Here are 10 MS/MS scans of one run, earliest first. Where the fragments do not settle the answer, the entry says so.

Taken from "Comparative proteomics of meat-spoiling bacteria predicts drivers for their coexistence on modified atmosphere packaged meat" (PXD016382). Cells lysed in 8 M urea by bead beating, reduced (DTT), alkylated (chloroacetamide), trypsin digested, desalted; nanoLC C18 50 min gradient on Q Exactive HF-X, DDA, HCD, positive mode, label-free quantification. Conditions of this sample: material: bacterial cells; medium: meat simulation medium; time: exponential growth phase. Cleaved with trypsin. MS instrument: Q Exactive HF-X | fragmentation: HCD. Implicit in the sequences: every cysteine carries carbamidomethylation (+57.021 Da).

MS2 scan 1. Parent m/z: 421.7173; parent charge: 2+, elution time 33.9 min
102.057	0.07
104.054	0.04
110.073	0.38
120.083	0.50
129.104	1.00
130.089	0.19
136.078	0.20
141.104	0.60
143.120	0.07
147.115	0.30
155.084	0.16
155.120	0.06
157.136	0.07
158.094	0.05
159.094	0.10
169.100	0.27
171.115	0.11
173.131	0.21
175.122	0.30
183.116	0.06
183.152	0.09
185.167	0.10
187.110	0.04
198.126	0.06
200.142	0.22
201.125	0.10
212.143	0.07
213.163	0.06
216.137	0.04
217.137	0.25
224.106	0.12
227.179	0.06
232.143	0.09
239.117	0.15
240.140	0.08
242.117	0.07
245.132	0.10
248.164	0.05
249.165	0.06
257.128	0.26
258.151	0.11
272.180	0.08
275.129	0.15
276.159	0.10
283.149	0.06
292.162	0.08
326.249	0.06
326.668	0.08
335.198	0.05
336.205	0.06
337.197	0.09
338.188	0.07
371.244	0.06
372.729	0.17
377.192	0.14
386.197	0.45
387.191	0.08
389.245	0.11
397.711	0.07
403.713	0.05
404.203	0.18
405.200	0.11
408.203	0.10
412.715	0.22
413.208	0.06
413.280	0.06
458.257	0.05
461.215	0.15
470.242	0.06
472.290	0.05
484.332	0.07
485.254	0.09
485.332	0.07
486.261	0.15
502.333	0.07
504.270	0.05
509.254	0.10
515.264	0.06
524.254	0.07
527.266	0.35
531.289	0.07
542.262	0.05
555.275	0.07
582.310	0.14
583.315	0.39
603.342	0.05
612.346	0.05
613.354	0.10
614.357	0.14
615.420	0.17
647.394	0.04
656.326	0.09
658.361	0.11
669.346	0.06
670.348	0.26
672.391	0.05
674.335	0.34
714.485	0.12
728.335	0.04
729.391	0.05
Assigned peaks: 102.057 y1-H2O, 110.073 H immonium, 120.083 F immonium, 141.104 a2, 169.100 b2, 239.117 y2-H2O, 257.128 y2, 338.188 y3-H2O, 377.192 y8-H2O 2+, 386.197 y8 2+, 412.715 p-H2O 2+, 413.208 p-NH3 2+, 470.242 y5, 509.254 y6-H2O, 515.264 int PFGGGV, 527.266 y6, 656.326 y7-H2O, 674.335 y7
Potential peptides:
1. APFGGGVHT	99%
Intensity explained: 31%
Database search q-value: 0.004

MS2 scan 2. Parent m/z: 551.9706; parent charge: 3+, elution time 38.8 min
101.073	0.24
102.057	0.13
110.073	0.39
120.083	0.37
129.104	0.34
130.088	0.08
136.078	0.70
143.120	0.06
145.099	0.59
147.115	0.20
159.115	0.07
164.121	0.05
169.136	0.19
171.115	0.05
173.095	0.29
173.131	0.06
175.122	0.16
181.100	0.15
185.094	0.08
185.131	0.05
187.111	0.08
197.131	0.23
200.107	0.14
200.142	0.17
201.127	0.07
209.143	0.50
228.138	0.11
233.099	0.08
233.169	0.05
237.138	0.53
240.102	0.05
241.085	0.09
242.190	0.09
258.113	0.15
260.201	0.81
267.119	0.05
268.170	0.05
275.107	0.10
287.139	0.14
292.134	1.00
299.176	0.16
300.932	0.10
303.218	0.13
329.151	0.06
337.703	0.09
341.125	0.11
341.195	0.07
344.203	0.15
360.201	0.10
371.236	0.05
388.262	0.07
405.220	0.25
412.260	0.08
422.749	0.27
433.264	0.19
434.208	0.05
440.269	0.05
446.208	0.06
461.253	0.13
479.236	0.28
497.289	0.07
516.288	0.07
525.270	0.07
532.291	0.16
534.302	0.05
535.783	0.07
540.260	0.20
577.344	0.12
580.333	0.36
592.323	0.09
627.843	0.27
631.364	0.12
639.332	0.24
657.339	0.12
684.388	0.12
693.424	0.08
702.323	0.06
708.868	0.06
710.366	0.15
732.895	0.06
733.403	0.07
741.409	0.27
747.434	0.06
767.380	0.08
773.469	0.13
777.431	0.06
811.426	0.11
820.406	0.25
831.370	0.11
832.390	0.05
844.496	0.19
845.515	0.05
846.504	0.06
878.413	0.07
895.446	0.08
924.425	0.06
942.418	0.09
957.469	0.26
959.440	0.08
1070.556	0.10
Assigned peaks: 102.057 E immonium, 110.073 H immonium, 136.078 Y immonium, 145.099 a2, 173.095 b2, 175.122 y1, 287.139 b3, 299.176 int ANI, 303.218 y2, 412.260 int NIAL, 479.236 y8 2+, 535.783 y9 2+, 592.323 y10 2+, 627.843 y11 2+, 639.332 y6-H2O, 657.339 y6, 684.388 y12 2+, 732.895 y13-NH3 2+, 733.403 y13-NH3 2+ isotope, 741.409 y13 2+, 820.406 y7, 957.469 y8, 1070.556 y9
Potential peptides:
1. TANIALIHYAD[Dehydrated]GEKR	60%
2. TANIALIHYADGE[Dehydrated]KR	30%
Positional isomers that this scan does not fully resolve.

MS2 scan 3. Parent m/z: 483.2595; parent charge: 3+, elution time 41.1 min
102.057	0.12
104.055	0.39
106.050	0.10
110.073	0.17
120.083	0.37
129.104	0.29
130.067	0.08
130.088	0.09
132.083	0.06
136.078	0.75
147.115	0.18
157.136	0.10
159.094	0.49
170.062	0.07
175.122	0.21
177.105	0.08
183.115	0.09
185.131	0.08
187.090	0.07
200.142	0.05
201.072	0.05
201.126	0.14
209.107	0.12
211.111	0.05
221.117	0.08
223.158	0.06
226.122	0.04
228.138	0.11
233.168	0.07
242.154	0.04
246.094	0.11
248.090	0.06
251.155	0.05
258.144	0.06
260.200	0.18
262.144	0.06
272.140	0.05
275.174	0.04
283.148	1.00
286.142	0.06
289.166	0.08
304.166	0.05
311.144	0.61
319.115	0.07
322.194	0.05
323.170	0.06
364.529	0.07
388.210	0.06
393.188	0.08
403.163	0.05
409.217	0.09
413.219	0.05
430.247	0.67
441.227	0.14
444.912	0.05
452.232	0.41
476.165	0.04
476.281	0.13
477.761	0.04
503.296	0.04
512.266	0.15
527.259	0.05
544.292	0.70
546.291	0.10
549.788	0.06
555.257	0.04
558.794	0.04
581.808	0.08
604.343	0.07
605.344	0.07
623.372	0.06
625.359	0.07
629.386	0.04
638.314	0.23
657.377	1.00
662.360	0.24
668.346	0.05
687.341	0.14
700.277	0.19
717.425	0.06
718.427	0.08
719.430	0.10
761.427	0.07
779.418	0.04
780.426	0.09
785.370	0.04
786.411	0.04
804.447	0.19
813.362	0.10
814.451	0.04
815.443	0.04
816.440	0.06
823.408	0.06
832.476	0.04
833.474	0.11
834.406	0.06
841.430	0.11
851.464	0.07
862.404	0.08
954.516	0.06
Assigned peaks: 102.057 E immonium, 110.073 H immonium, 175.122 y1, 221.117 y3 2+, 286.142 b3, 304.166 y2, 388.210 y10 3+, 441.227 y3, 444.912 y12 3+, 477.761 y8 2+, 512.266 y4, 546.291 y9 2+, 581.808 y10 2+, 823.408 b8, 841.430 y7, 954.516 y8
Potential peptides:
1. DGLAHISELAHER	90%
Intensity explained: 11%
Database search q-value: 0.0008

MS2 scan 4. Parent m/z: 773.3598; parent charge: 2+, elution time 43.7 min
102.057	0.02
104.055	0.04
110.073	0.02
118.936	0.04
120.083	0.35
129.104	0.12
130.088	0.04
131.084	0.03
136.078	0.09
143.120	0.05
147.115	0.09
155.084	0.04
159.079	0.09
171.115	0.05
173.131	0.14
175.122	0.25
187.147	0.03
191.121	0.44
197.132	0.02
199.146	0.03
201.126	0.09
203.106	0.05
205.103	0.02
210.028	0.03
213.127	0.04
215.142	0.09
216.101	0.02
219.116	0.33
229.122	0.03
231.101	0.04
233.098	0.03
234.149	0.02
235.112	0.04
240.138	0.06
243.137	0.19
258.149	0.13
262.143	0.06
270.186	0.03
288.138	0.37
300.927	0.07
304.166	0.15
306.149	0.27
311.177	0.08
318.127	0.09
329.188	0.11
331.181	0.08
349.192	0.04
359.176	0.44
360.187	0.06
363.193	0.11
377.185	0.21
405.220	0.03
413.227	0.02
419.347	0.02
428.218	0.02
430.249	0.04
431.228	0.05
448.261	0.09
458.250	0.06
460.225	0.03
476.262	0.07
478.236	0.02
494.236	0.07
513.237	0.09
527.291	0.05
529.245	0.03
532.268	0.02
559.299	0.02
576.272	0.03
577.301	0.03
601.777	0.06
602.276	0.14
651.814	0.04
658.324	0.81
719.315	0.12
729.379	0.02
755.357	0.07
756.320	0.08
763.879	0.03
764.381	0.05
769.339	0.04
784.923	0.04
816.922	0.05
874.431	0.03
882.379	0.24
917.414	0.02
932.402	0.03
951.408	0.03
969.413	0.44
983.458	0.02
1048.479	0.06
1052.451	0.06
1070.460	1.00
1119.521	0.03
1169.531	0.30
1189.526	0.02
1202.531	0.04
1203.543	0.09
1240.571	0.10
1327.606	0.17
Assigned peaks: 104.055 M immonium, 120.083 F immonium, 129.104 y1-H2O, 130.088 y1-NH3, 131.084 int SA-CO, 136.078 Y immonium, 143.120 int AV-CO, 147.115 y1, 159.079 int SA, 171.115 int AV, 173.131 int VT-CO, 191.121 a2, 201.126 int VT, 205.103 int MT-CO, 219.116 b2, 233.098 int MT, 235.112 int FS, 240.138 int SAV-H2O, 258.149 int SAV, 262.143 y2, 288.138 b3-H2O, 306.149 b3, 349.192 a4, 359.176 b4-H2O, 363.193 y3, 377.185 b4, 405.220 int FSAV, 448.261 a5, 458.250 b5-H2O, 476.262 b5, 494.236 y4, 559.299 b6-H2O, 577.301 b6, 719.315 y7, 882.379 y8, 951.408 y9-H2O, 969.413 y9, 1052.451 y10-H2O, 1070.460 y10, 1169.531 y11, 1240.571 y12, 1327.606 y13
Potential peptides:
1. AFSAVTSYD[Dehydrated]GAMTDK	85%
Intensity explained: 63%
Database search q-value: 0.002

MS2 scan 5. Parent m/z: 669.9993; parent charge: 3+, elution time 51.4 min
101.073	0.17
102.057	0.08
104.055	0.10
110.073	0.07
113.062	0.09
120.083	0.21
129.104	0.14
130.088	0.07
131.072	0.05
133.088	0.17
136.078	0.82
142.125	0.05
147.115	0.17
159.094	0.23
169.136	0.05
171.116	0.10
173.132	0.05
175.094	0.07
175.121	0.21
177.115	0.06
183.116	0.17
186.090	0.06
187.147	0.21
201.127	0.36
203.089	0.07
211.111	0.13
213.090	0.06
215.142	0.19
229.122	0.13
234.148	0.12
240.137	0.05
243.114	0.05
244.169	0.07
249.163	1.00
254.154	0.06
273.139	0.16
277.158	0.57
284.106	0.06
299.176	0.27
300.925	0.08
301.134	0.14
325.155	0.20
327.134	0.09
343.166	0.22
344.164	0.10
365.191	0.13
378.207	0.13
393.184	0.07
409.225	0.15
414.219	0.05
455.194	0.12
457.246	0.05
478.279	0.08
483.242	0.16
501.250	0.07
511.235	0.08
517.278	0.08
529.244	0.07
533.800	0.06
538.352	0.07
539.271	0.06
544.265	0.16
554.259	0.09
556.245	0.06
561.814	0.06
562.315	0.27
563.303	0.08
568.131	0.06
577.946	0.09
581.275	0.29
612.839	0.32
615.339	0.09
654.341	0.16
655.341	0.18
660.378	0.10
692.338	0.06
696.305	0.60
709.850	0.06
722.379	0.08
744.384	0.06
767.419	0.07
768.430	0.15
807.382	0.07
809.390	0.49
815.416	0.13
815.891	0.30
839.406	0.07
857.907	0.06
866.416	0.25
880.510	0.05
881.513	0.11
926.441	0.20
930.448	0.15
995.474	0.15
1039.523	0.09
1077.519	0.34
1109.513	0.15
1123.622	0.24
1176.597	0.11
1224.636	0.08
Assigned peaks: 101.073 Q immonium, 102.057 E immonium, 104.055 M immonium, 110.073 H immonium, 120.083 F immonium, 129.104 y1-H2O, 130.088 y1-NH3, 136.078 Y immonium, 147.115 y1, 234.148 y2, 249.163 a2, 277.158 b2, 327.134 int PDN, 365.191 y3, 378.207 b3, 455.194 int PDNQ, 457.246 b4-H2O, 478.279 y4, 544.265 y14 3+, 577.946 y15 3+, 615.339 y5, 709.850 y12 2+, 744.384 y6, 807.382 y14-NH3 2+, 815.416 y7, 815.891 y14 2+, 857.907 y15-NH3 2+, 866.416 y15 2+, 930.448 y8, 1077.519 y9, 1176.597 y10
Potential peptides:
1. YLTPDNQVFDAEHLMSK	99%
Intensity explained: 40%
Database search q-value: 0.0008

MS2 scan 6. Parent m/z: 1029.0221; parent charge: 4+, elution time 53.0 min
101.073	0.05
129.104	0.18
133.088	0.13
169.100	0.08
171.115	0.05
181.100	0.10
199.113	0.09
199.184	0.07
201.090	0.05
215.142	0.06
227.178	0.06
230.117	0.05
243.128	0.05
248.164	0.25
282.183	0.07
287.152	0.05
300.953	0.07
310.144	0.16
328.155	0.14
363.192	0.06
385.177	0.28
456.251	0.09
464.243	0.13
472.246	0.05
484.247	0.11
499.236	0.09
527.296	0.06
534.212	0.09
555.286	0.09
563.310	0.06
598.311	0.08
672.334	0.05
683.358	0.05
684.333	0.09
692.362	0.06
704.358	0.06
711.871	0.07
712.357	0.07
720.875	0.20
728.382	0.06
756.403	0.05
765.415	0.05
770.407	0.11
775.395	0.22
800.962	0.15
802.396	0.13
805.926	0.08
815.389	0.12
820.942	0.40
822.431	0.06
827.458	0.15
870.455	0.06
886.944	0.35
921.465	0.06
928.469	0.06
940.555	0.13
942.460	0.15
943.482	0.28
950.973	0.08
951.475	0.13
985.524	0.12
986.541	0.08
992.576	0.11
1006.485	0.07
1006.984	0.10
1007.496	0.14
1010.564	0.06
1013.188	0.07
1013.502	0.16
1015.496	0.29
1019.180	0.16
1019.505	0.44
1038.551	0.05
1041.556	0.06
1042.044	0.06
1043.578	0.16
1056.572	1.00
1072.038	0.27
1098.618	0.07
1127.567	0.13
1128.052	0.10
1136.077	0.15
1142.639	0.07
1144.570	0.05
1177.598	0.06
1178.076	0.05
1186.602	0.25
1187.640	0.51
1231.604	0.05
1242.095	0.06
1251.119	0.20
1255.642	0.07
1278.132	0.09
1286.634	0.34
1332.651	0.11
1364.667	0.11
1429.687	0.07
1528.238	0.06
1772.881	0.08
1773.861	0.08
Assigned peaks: 101.073 Q immonium, 129.104 y1-H2O, 169.100 int AP, 171.115 int VA, 201.090 int AE, 215.142 int IT, 230.117 int TQ, 248.164 y2, 282.183 int PAL, 310.144 int PTE-H2O, 328.155 int PTE, 363.192 y3, 385.177 int PTEG, 464.243 y4, 472.246 b9 2+, 484.247 int PTEGV, 534.212 int PMSM[Oxidation]A, 555.286 int PTEGVA, 563.310 y5, 683.358 b13-H2O 2+, 692.362 b13 2+, 704.358 b6, 711.871 b14-H2O 2+, 712.357 b14-NH3 2+, 720.875 b14 2+, 770.407 b15 2+, 775.395 b7, 805.926 b16 2+, 870.455 b17 2+, 886.944 y16 2+, 942.460 y17-NH3 2+, 943.482 b9, 950.973 y17 2+, 951.475 y17 2+ isotope, 992.576 b10-CH4SO, 1006.485 y18-H2O 2+, 1006.984 y18-NH3 2+, 1007.496 y9, 1015.496 y18 2+, 1019.180 y28 3+, 1038.551 b10-H2O, 1041.556 b20 2+, 1056.572 b10, 1072.038 y19 2+, 1127.567 y20-NH3 2+, 1136.077 y20 2+, 1144.570 y10, 1177.598 y21-H2O 2+, 1178.076 y21-NH3 2+, 1186.602 y21 2+, 1231.604 y11, 1242.095 y22-H2O 2+, 1251.119 y22 2+, 1278.132 y23-NH3 2+, 1286.634 y23 2+, 1332.651 y12, 1364.667 y25 2+, 1528.238 y28 2+, 1772.881 y16
Potential peptides:
1. KLPMSM[Oxidation]APALPTEGVAETQLEQPTEITSHSVEEVTDTK isolated at M+2	55%
2. KLPM[Oxidation]SMAPALPTEGVAETQLEQPTEITSHSVEEVTDTK isolated at M+2	40%
Positional isomers that this scan does not fully resolve.

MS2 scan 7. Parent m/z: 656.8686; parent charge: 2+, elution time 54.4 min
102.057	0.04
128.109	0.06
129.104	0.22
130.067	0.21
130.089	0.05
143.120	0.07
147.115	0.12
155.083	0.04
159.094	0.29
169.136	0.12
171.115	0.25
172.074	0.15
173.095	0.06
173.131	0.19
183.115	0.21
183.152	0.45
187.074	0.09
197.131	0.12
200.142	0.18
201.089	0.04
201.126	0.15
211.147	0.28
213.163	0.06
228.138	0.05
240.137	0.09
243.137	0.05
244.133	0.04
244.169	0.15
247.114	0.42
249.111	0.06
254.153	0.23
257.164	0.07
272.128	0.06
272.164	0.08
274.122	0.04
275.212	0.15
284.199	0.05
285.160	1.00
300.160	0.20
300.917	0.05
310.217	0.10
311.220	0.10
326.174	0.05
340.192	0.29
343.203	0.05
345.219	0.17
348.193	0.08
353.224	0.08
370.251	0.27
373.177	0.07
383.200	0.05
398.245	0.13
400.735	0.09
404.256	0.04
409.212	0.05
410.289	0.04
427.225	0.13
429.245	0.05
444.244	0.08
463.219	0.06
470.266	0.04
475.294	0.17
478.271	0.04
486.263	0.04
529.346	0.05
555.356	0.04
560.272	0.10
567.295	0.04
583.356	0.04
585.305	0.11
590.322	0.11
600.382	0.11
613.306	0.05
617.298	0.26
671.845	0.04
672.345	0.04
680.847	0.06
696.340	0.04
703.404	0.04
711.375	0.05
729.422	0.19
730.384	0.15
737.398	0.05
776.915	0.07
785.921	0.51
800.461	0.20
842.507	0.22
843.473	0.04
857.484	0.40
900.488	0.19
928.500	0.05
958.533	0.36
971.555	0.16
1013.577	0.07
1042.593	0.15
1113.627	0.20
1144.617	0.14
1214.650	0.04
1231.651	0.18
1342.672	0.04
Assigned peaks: 102.057 E immonium, 129.104 y1-H2O, 130.089 y1-NH3, 147.115 y1, 187.074 b2, 272.164 a3, 300.160 b3, 348.193 y4, 463.219 y5, 470.266 b5, 555.356 a6, 560.272 y6, 583.356 b6, 617.298 y7, 730.384 y8, 843.473 y9, 900.488 y10, 1013.577 y11
Potential peptides:
1. GEILGLLGPN[Deamidated]GSGK	90%
Intensity explained: 14%
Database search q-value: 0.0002

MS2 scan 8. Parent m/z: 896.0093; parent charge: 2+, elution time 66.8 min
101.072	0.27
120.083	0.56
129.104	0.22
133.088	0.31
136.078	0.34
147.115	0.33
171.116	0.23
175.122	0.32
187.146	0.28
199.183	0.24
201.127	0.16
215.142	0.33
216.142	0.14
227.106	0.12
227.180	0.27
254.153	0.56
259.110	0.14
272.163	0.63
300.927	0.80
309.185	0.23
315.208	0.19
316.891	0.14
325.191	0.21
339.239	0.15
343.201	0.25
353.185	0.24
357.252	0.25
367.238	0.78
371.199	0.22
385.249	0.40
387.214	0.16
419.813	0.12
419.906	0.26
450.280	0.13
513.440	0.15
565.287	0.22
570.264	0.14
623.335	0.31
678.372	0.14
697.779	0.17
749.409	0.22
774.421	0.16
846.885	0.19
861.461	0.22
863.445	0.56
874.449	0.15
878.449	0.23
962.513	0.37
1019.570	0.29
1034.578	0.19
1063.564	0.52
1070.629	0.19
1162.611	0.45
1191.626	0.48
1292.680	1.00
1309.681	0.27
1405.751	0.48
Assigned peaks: 101.072 Q immonium, 120.083 F immonium, 171.116 b2, 175.122 y1, 187.146 int IT-CO, 199.183 int IL-CO, 201.127 int TV, 215.142 int IT, 227.180 int IL, 254.153 b3-H2O, 272.163 b3, 325.191 int LTQ-H2O, 343.201 int LTQ, 357.252 a4, 367.238 b4-H2O, 385.249 b4, 678.372 y5, 749.409 y6, 863.445 y7, 962.513 y8, 1063.564 y9, 1191.626 y10, 1292.680 y11, 1405.751 y12
Potential peptides:
1. GITILTQTVNALFNER isolated at M+1	99%
Intensity explained: 56%
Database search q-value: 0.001

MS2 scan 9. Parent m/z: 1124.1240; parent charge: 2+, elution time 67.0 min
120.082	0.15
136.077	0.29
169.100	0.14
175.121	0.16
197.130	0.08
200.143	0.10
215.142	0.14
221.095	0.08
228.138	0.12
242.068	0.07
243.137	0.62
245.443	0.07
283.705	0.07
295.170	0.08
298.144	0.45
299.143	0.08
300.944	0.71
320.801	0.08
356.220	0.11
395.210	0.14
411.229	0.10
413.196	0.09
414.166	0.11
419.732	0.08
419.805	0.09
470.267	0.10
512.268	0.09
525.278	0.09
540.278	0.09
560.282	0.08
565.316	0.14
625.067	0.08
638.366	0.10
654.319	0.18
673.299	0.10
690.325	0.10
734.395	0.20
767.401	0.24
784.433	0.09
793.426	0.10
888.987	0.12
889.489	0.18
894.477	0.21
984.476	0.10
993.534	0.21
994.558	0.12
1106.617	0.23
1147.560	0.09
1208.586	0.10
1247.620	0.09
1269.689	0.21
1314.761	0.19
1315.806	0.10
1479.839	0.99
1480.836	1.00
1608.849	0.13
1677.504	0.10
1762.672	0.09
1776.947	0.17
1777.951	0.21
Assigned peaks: 136.077 Y immonium, 169.100 int PA, 175.121 y1, 200.143 int LN-CO, 215.142 a2, 221.095 int GY, 228.138 int LN, 243.137 b2, 298.144 int PAE, 356.220 b3, 395.210 y3, 411.229 int AEPI, 470.267 b4, 565.316 y5, 638.366 b6, 767.401 b7, 793.426 y7, 888.987 y16 2+, 889.489 y16 2+ isotope, 894.477 y8, 993.534 y9, 1106.617 y10, 1269.689 y11, 1479.839 y13, 1480.836 y13 isotope, 1608.849 y14, 1776.947 y16, 1777.951 y16 isotope
Potential peptides:
1. IELNPAEPIYIVTEVGIGYR isolated at M+1	99%
Intensity explained: 64%
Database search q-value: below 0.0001

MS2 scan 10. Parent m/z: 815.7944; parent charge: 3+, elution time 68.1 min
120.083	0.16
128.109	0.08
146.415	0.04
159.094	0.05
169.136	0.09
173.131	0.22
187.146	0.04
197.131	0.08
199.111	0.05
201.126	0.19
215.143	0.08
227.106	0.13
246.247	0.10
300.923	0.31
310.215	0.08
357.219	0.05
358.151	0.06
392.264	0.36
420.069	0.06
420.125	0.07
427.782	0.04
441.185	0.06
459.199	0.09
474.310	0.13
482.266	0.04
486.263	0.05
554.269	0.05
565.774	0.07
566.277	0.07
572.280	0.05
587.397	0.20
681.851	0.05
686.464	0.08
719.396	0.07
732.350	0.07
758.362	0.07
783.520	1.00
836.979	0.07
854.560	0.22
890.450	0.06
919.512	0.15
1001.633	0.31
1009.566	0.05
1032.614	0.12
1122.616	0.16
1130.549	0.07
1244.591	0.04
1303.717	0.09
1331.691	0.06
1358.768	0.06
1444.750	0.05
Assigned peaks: 120.083 F immonium, 159.094 W immonium, 169.136 int PV-CO, 173.131 a2, 187.146 int TI-CO, 197.131 int PV, 199.111 int TP, 201.126 b2, 215.143 int TI, 227.106 int PE, 310.215 int PVL, 358.151 int PEM, 392.264 y7 2+, 427.782 y8 2+, 459.199 int TPEM, 474.310 y4, 486.263 int KDEI, 572.280 int PEMTI, 587.397 y5, 686.464 y6, 758.362 int PEMTIW, 783.520 y7, 836.979 y14 2+, 854.560 y8, 1001.633 y9, 1009.566 y17 2+, 1122.616 y19 2+, 1358.768 y12
Potential peptides:
1. VTPEMTIWKDEIFAPVLSIVR isolated at M+1	99%
Intensity explained: 70%
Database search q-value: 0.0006